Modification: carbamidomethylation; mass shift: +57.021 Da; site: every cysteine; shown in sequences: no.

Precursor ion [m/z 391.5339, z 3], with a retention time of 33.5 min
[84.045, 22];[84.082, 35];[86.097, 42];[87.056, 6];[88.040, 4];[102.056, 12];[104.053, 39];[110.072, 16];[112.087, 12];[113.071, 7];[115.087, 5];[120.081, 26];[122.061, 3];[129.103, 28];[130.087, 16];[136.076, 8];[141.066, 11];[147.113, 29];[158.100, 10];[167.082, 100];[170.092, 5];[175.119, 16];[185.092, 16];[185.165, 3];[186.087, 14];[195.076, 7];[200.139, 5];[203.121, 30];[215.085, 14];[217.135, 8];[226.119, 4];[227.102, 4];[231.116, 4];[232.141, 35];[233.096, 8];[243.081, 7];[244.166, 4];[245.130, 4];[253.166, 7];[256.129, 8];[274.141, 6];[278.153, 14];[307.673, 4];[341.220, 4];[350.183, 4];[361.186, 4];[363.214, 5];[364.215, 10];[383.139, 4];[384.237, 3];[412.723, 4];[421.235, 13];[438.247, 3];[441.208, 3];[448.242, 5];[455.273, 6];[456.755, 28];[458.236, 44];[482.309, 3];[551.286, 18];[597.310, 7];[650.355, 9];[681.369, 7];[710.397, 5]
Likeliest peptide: EMANLRPEGR
Confidence in the match: 0.99
PTMs: none | Elemental formula: C47H81N17O16S | Calculated mass: 1171.5768 Da | Error: +2.6 ppm | Bond coverage: 8 of 9 | Precursor neutral mass: 1171.580 Da | Order not shown by the fragments: E1-M2
What each peak is: 84.045 = E-H2O immonium, 86.097 = L/I immonium, 87.056 = N immonium, 102.056 = a1, 104.053 = M immonium, 112.087 = R-NH3 immonium, 175.119 = y1, 232.141 = y2, 233.096 = a2, 243.081 = b2-H2O, 307.673 = y5++, 361.186 = y3, 364.215 = y6++, 384.237 = int(NLR), 412.723 = y7-NH3++, 421.235 = y7++, 441.208 = y4-NH3, 448.242 = y8-NH3++, 455.273 = int(ANLR), 456.755 = y8++, 458.236 = y4, 597.310 = y5-NH3, 710.397 = y6-NH3

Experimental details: Origin (species): Homo sapiens. The sample: material: cell line; strain: OVCAR3. Enzyme used for proteolysis: trypsin. The method of fragmentation was HCD.